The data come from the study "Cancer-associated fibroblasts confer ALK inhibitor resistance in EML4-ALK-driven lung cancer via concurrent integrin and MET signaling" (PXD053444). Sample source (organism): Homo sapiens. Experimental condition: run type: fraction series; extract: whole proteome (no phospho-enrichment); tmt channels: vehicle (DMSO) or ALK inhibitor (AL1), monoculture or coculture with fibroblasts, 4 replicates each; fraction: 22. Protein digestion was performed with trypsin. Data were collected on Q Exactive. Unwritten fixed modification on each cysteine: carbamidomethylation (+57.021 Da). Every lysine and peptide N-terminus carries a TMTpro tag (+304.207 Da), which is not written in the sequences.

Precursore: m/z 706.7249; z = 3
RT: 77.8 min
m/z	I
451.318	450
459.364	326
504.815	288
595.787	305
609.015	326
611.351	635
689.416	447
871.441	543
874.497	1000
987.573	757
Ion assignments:
| m/z | ion |
|---|---|
| 874.497 | b(6) |
| 987.573 | b(7) |
| 611.351 | y(2) |
| 871.441 | y(4) |
| 451.318 | y(1) |
| 689.416 | b(4) |
Suggested sequence: VEGVGQLLFEMCK
P(correct): 0.99
Modified residues: only the fixed ones; Theoretical neutral mass: 2117.1510 Da; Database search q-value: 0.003; Protein match: Small subunit processome component 20 homolog (UTP20, O75691); Protein positions: 221-233